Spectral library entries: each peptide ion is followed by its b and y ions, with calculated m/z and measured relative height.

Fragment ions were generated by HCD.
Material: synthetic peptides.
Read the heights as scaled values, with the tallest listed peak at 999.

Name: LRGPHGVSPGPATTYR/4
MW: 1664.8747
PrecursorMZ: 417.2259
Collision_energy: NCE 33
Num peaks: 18
175.119 280 y1
281.166 120 b5^2+
309.677 333 b6^2+
338.182 161 y2
354.687 53 y6^2+
359.211 307 b7^2+
402.727 707 b8^2+
439.230 267 y3
451.254 64 b9^2+
479.764 999 b10^2+
540.278 643 y4
561.326 78 b5
611.315 387 y5
618.347 96 b6
708.367 92 y6
717.415 65 b7
804.448 152 b8
958.522 49 b10

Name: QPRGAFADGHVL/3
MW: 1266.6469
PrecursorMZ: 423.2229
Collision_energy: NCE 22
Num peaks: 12
132.102 393 y1
231.170 158 y2
306.161 269 y6^2+
379.695 161 y7^2+
422.209 122 b8^2+
425.251 230 y4
519.249 165 b10^2+
540.278 999 y5
570.301 141 y11^2+
611.315 785 y6
657.347 144 b6
758.383 97 y7

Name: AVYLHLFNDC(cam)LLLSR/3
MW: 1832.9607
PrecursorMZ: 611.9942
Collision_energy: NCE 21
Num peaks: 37
171.113 189 b2
175.119 24 y1
244.663 45 y4^2+
262.151 128 y2
301.205 30 y5^2+
334.176 22 b3
375.235 385 y3
381.221 44 y6^2+
422.739 4 b7^2+
438.734 24 y7^2+
479.761 19 b8^2+
488.319 540 y4
495.755 39 y8^2+
537.274 76 b9^2+
569.290 14 y9^2+
584.319 19 b5
601.403 275 y5
617.290 141 b10^2+
625.832 19 y10^2+
673.832 99 b11^2+
694.361 65 y11^2+
697.403 28 b6
730.374 68 b12^2+
750.903 82 y12^2+
761.434 93 y6
786.916 8 b13^2+
832.435 999 y13^2+
844.472 76 b7
876.461 78 y7
881.969 34 y14^2+
958.515 41 b8
990.504 40 y8
1073.542 66 b9
1137.572 24 y9
1233.572 93 b10
1250.656 7 y10
1346.656 55 b11